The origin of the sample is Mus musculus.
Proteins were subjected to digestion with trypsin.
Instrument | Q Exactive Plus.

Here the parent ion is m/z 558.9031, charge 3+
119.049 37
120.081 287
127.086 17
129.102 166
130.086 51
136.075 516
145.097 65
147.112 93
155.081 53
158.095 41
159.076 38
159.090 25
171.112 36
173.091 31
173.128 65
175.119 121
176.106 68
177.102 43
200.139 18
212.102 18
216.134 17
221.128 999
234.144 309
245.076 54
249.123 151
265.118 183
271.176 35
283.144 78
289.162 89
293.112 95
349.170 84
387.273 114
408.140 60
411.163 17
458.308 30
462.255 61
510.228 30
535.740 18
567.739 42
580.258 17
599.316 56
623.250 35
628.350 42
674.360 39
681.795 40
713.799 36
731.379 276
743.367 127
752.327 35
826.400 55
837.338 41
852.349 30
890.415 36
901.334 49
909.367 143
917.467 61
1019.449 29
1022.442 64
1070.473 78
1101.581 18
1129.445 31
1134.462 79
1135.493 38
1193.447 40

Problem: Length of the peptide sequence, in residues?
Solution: It contains 14 residues.

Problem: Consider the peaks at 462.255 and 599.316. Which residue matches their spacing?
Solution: A residue mass of 137.059, that of histidine (H), matches the observed gap of 137.061.

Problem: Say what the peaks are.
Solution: 147.112: y1 +K, 234.144: y2 +S, 349.170: y3 +D, 462.255: y4 +L, 599.316: y5 +H, 743.367: y7 +GS, 890.415: y8 +M[Oxidation], 1019.449: y9 +E, 510.228: y9^2, 1134.462: y10 +D, 567.739: y10^2, 713.799: y12^2 +YE, 249.123: b2 +TF, 129.102: y1-H2O, 130.086: y1-NH3, 216.134: y2-H2O, 826.400: y8-CH4SO, 1070.473: y10-CH4SO, 535.740: y10-CH4SO^2, 623.250: y11-H2O^2, 681.795: y12-CH4SO^2, 221.128: a2, 245.076: int(ED), 265.118: int(YE-CO), 293.112: int(YE), 408.140: int(YED), 120.081: immonium F, 136.075: immonium Y

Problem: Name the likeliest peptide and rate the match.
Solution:
- TFYEDEM[Oxidation]GSHLDSK (0.99)

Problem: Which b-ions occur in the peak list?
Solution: b2.

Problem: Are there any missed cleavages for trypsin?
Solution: It has none.

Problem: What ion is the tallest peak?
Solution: The ion a2 gives the peak at m/z 221.128; it corresponds to the first 2 residues (TF), charge 1+, minus CO.